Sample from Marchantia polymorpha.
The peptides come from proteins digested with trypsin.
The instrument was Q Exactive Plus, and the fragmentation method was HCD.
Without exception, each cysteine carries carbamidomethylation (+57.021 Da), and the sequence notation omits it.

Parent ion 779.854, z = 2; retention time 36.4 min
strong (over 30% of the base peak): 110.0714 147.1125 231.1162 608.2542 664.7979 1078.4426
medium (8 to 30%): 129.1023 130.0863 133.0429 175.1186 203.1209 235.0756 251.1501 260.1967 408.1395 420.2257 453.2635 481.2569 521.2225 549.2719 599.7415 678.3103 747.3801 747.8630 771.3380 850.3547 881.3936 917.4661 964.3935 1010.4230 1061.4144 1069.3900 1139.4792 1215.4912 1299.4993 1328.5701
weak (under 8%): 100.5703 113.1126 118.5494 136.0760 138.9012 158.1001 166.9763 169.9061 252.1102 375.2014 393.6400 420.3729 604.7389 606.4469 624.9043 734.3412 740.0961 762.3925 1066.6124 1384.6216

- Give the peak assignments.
  imm(H) (110.07); y1-H2O (129.10); y1-NH3 (130.09); imm(C(cam)) (133.04); y1 (147.11); a2 (203.12); b2 (231.12); int. LH (251.15); int. HN (252.11); y2 (260.20); y3 (420.23); a4 (453.26); b4 (481.26); y4 (549.27); y10-NH3++ (599.74); y10++ (608.25); y11++ (664.80); y5 (678.31); p-NH3++ (771.34); y7 (850.35); b8 (881.39); y8 (964.39); b9 (1010.42); y9-NH3 (1061.41); y9 (1078.44); b10 (1139.48); y10 (1215.49); b11 (1299.50); y11 (1328.57)

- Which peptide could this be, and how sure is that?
  MVLHNNGDEECLK, high

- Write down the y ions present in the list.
  y1, y2, y3, y4, y5, y7, y8, y9, y10 and y11.

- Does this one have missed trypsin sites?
  Count: 0.

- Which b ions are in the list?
  b2, b4, b8, b9, b10 and b11.